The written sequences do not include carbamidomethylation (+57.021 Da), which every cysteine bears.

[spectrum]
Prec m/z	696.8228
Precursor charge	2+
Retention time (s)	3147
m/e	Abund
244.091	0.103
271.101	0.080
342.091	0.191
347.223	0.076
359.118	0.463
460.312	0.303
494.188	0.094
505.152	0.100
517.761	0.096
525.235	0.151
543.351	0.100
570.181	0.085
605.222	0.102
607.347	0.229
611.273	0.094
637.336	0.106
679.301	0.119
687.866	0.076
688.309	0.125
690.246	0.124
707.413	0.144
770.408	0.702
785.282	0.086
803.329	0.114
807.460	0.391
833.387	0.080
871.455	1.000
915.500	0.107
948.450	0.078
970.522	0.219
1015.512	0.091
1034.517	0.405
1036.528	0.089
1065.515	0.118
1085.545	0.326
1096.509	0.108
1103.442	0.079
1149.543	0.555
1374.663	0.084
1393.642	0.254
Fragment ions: 347.223 y3 +LSK, 460.312 y4 +I, 607.347 y5 +M(+15.99), 770.408 y6 +Y, 871.455 y7 +T, 1034.517 y8 +Y, 517.761 y8²⁺, 1149.543 y9 +D, 244.091 b2 +DQ, 359.118 b3 +D, 543.351 y5-CH4SO, 807.460 y7-CH4SO, 970.522 y8-CH4SO, 1085.545 y9-CH4SO, 342.091 b3-NH3, 505.152 b4-NH3, 605.222 b5-H2O, 688.309 prec-NH3²⁺, 525.235 internal-TYM(+15.99)I
Plausible peptides: {"DQDYTYM(+15.99)ILSK": 0.99}
Bond coverage: 7 of 10; Measured neutral mass: 1391.631 Da; Stretches of unproven order: D1-Q2, L9-K11

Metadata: The peptides result from digestion with trypsin. Instrument: timsTOF Pro.